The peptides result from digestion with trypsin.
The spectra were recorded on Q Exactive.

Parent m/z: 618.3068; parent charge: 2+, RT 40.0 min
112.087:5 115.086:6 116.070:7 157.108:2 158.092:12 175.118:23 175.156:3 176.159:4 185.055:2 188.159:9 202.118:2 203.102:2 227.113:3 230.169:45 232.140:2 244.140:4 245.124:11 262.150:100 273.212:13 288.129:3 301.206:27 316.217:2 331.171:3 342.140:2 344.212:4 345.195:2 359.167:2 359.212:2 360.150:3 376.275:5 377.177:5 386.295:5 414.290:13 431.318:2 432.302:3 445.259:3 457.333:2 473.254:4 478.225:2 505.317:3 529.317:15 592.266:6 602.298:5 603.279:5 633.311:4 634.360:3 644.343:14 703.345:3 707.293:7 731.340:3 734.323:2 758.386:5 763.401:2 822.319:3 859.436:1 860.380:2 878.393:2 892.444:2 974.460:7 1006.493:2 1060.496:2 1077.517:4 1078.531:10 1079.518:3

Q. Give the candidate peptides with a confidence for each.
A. (tmt)-AIN(deam)DNTN(deam)SR [almost certain]

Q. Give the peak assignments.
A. Imm-R-NH3 at 112.087; y1-H2O at 157.108; y1-NH3 at 158.092; y1 at 175.118; cleaved tag at 230.169; y2-H2O at 244.140; y2-NH3 at 245.124; y2 at 262.150; a1 at 273.212; b1 at 301.206; y3-H2O at 359.167; y3-NH3 at 360.150; y3 at 377.177; a2 at 386.295; b2 at 414.290; y4 at 478.225; b3 at 529.317; y5 at 592.266; b4 at 644.343; y6 at 707.293; b5 at 758.386; y7 at 822.319; b6 at 859.436; b7 at 974.460

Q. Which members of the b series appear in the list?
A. b1, b2, b3, b4, b5, b6 and b7.